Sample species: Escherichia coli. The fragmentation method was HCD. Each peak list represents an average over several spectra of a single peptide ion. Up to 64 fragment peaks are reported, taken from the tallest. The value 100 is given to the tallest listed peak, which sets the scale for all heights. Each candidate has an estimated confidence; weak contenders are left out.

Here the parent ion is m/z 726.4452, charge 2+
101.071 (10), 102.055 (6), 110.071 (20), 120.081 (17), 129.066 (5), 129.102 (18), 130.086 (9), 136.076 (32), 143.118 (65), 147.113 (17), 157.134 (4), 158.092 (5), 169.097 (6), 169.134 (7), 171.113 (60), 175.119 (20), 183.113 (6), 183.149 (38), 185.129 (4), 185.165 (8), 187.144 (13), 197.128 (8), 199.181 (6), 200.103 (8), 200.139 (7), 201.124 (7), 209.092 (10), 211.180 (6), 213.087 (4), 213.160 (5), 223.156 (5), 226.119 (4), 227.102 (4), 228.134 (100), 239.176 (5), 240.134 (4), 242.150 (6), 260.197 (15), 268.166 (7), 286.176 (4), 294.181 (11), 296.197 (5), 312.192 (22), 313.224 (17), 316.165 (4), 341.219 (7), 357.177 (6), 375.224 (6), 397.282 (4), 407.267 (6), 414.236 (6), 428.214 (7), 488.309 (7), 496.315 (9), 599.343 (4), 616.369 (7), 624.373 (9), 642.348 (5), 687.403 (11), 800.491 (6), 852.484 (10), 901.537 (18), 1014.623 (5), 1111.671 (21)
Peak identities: 101.071 [imm(Q)]; 129.102 [y1-H2O]; 130.086 [y1-NH3]; 143.118 [a2]; 147.113 [y1]; 157.134 [internal LA-CO]; 171.113 [b2]; 185.129 [internal LA]; 200.103 [internal AQ]; 200.139 [a3]; 228.134 [b3]; 242.150 [internal QL]; 260.197 [y2]; 268.166 [internal GLP]; 286.176 [internal TLA]; 294.181 [internal PIT-H2O]; 312.192 [internal PIT]; 313.224 [a4]; 341.219 [b4]; 357.177 [internal QLD]; 375.224 [y3]; 414.236 [internal TLAQ]; 428.214 [internal AQLD]; 488.309 [y4]; 496.315 [internal PITLA]; 599.343 [y5-NH3]; 616.369 [y5]; 624.373 [internal PITLAQ]; 687.403 [y6]; 800.491 [y7]; 901.537 [y8]; 1014.623 [y9]; 1111.671 [y10]
ID: AVGLPITLAQLDIK [very strong, 99%]
Modified residues: none
Matched intensity: 64%
Bond coverage: 12 of 13
Protein match: Glycerol dehydrogenase (gldA, P0A9S5)
Order not fixed by the main ion series: A1-V2